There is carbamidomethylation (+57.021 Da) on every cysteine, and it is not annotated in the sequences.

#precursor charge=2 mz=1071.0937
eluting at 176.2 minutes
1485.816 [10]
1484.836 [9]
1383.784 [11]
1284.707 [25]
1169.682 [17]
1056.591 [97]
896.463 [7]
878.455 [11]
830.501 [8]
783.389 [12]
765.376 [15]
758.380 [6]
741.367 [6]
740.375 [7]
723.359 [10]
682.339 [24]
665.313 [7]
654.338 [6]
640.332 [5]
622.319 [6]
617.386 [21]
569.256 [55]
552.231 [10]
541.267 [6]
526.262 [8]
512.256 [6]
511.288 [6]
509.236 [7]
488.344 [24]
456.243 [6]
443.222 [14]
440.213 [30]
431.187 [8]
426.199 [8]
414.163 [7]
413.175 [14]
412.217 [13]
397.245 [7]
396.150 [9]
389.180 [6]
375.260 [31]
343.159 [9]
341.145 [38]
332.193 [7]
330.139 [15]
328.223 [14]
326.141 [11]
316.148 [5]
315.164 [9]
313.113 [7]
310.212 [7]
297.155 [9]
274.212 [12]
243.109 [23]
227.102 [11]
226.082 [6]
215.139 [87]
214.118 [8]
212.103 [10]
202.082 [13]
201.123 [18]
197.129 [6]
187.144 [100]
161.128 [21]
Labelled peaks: nothing assigned
Best match: unassigned
Measured neutral mass: 2140.173 Da

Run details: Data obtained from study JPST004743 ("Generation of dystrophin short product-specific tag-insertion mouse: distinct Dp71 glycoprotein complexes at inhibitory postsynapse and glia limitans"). The sample was obtained from Mus musculus. Digestion of the proteins employed trypsin. Instrument used: Q Exactive. Fragmentation used: HCD.